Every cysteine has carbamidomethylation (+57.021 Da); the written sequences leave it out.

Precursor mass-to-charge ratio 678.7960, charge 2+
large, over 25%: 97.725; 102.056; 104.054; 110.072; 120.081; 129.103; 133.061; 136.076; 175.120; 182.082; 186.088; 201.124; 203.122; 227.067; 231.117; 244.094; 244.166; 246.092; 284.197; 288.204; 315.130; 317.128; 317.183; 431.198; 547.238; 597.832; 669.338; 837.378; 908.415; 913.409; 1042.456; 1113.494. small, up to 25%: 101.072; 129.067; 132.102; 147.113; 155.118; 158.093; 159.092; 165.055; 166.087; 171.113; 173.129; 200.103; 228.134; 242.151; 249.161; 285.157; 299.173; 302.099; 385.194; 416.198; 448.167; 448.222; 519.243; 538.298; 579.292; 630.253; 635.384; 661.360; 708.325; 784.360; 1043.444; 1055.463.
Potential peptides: {"DQAEEDMYSLR": 0.99}
Mods: none
Monoisotopic mass: 1355.5663 Da
Mass error: +8.2 ppm
Matched intensity: 31%
Cleavages seen: 8 of 10
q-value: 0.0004
From protein: EF-hand domain-containing protein (NEMVEDRAFT_v1g153193, A8DV03)
Taxon: Nematostella vectensis
Order not shown by the fragments: D1-Q2, Y8-S9
Fragment matches:
mz,ion
101.072,imm(Q)
102.056,imm(E)
104.054,imm(M)
136.076,imm(Y)
158.093,y1-NH3
175.120,y1
227.067,b2-NH3
244.094,b2
288.204,y2
315.130,b3
538.298,y4
669.338,y5
784.360,y6
913.409,y7
1042.456,y8
1113.494,y9

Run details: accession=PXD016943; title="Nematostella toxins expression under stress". This one is from Nematostella vectensis. Enzymatic digestion was performed using trypsin. Spectra were acquired by HCD fragmentation; the instrument was Q Exactive.